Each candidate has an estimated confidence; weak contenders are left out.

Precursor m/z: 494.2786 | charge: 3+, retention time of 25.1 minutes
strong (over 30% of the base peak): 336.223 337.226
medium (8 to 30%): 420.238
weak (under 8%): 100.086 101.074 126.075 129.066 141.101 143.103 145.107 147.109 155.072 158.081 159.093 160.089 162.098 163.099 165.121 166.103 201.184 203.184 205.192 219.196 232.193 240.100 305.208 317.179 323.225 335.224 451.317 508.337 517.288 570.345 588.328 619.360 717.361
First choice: [iTRAQ8plex]-DPAEQQGK[iTRAQ8plex], probability 0.90
Modifications: an iTRAQ 8-plex tag on the N-terminus and an iTRAQ 8-plex tag on K8; Theoretical neutral mass: 1479.8143 Da; Error: -0.2 ppm; Bonds covered: 6 of 7; Protein match: Eukaryotic translation initiation factor 4 gamma 1 (EIF4G1, Q04637); Protein positions: 1568-1575; Species: Homo sapiens; Precursor neutral mass: 1479.814 Da
Interpreted peaks:
420.24,b1
451.32,y1
508.34,y2
517.29,b2
588.33,b3
717.36,b4

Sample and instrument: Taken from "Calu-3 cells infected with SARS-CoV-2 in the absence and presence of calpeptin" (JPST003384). Sample origin: Homo sapiens. Conditions of this sample: strain: Calu-3; material: cells. Protein digestion was performed with trypsin. Mass spectrometer: TripleTOF 5600.